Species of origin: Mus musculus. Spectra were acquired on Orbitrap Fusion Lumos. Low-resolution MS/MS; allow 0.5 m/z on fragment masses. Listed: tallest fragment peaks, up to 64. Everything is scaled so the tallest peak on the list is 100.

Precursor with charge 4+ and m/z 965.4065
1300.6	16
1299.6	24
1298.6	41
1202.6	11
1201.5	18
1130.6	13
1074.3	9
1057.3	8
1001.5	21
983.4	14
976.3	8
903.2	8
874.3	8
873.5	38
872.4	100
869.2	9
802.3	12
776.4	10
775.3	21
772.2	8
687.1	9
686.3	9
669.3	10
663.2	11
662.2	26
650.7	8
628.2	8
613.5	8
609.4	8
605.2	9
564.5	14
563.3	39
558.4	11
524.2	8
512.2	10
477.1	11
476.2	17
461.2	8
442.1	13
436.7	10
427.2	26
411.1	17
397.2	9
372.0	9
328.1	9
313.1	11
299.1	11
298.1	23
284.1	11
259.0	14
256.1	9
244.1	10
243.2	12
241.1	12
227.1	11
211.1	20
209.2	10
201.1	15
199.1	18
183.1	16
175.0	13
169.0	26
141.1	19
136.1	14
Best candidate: unassigned
Measured neutral mass: 3857.597 Da